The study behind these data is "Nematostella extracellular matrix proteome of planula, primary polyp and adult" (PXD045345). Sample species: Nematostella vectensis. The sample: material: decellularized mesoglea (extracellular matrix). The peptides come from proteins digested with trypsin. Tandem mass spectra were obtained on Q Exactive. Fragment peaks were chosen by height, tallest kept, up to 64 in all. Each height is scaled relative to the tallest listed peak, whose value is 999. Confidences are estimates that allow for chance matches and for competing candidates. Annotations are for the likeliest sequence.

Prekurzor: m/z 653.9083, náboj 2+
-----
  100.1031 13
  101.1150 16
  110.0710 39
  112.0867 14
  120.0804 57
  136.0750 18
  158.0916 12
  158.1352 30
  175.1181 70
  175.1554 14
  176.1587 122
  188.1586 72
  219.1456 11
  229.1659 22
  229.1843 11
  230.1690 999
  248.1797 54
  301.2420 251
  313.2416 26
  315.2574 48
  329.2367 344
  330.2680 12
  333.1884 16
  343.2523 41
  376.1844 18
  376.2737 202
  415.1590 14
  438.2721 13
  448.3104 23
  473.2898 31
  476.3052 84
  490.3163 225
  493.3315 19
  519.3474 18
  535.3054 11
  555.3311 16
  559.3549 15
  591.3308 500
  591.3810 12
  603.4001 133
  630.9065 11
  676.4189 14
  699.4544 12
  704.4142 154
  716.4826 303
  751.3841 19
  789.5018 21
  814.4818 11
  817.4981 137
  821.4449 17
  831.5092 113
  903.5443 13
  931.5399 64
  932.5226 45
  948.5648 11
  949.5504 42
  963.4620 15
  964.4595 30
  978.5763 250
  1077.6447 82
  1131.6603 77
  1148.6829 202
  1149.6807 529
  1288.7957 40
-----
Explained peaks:
120.0804 → imm F
230.1690 → intact tag
301.2420 → a1
329.2367 → b1
376.1844 → internal FDL
376.2737 → y1
448.3104 → a2
473.2898 → y2-NH3
476.3052 → b2
490.3163 → y2
591.3308 → b3
603.4001 → y3
676.4189 → a4
699.4544 → y4-NH3
704.4142 → b4
716.4826 → y4
789.5018 → a5
814.4818 → y5-NH3
817.4981 → b5
831.5092 → y5
903.5443 → a6
931.5399 → b6
978.5763 → y6
Proposed peptides: {"(tmt)-VFDLLNK(tmt)": "secure"}
Modified residues: a TMT 6/10/11-plex tag on the N-terminus and a TMT 6/10/11-plex tag on K7 | Calculated monoisotopic mass: 1305.8062 Da | Error: -3.2 ppm | Explained intensity: 68% | Bond coverage: 6 of 6 | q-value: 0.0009 | From protein: Uncharacterized protein (NEMVEDRAFT_v1g207577, A7S6I8) | Location: 108-114 | Protein's organism: Nematostella vectensis | Neutral mass: 1305.802 Da | Order not fixed by the main ion series: none